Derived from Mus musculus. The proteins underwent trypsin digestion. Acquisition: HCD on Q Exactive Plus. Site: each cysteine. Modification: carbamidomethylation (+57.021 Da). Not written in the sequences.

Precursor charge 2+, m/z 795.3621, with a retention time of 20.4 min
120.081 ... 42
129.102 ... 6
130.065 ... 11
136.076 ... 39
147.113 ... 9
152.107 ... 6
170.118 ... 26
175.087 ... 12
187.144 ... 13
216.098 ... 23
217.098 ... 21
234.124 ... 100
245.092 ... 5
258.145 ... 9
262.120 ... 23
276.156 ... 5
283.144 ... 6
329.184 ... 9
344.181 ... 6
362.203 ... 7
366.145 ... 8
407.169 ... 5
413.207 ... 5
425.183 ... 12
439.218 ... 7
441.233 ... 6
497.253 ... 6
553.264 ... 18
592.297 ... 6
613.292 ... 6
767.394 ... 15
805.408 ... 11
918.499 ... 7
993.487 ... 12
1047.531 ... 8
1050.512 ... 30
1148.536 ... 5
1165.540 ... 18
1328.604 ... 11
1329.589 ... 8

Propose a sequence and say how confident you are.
{"NFYDGPEK[hydroxyisobutyryl]NYEK": "90%"}

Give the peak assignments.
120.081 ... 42 [imm. F]
129.102 ... 6 [y1-H2O]
130.065 ... 11 [?]
136.076 ... 39 [imm. Y]
147.113 ... 9 [y1]
152.107 ... 6 [?]
170.118 ... 26 [?]
175.087 ... 12 [?]
187.144 ... 13 [?]
216.098 ... 23 [?]
217.098 ... 21 [?]
234.124 ... 100 [a2]
245.092 ... 5 [b2-NH3]
258.145 ... 9 [y2-H2O]
262.120 ... 23 [b2]
276.156 ... 5 [y2]
283.144 ... 6 [?]
329.184 ... 9 [int. K[hydroxyisobutyryl]N]
344.181 ... 6 [int. EK[hydroxyisobutyryl]]
362.203 ... 7 [?]
366.145 ... 8 [?]
407.169 ... 5 [b3-H2O]
413.207 ... 5 [?]
425.183 ... 12 [b3]
439.218 ... 7 [y3]
441.233 ... 6 [int. PEK[hydroxyisobutyryl]]
497.253 ... 6 [y7 2+]
553.264 ... 18 [y4]
592.297 ... 6 [?]
613.292 ... 6 [?]
767.394 ... 15 [y5]
805.408 ... 11 [?]
918.499 ... 7 [?]
993.487 ... 12 [y7]
1047.531 ... 8 [?]
1050.512 ... 30 [y8]
1148.536 ... 5 [?]
1165.540 ... 18 [y9]
1328.604 ... 11 [y10]
1329.589 ... 8 [?]

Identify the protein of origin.
NADH dehydrogenase [ubiquinone] 1 beta subcomplex subunit 5, mitochondrial (Ndufb5, Q9CQH3), residues 124 to 135.

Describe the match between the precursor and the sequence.
Referenced to the computed m/z of 795.3596, the error is +3.2 ppm.

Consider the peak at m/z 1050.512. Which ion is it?
The ion y8 accounts for m/z 1050.512: the last 8 residues (GPEKNYEK), charge 1+.

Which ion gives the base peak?
Peak at m/z 234.124, assigned a2: the first 2 residues (NF), charge 1+, minus CO.